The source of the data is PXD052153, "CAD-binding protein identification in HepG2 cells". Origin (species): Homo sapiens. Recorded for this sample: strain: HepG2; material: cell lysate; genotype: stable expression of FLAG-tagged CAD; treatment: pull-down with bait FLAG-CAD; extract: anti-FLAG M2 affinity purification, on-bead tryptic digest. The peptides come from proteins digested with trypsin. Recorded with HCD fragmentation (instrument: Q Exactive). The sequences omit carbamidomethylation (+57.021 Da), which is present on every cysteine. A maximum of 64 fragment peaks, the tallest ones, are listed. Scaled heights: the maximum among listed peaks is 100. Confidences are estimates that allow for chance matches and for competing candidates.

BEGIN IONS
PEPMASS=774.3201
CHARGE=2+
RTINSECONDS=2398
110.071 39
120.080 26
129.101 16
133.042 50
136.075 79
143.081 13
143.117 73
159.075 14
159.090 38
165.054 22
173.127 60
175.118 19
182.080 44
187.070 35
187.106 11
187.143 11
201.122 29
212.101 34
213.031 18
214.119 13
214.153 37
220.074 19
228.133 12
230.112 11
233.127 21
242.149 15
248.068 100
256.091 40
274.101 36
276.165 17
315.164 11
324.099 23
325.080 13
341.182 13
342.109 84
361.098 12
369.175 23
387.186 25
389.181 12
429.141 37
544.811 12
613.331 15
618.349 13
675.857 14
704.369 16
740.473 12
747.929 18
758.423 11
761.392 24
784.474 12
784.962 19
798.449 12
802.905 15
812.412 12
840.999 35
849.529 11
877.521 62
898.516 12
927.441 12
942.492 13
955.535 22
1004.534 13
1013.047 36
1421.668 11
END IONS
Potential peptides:
1. GESLADSVQTMSCY - strong
Formula: C62H98N16O26S2
Calculated mass: 1546.6280 Da
Matched intensity: 31%
Bond coverage: 6 of 13
Source protein: Multifunctional protein CAD (CAD, P27708)
Species: Homo sapiens
Ion assignments:
182.080  y1
342.109  y2
429.141  y3
187.070  b2
274.101  b3
387.186  b4
324.099  y2-H2O
256.091  b3-H2O
369.175  b4-H2O
159.075  a2
315.164  int. SVQ
133.042  C(cam) immonium
136.075  Y immonium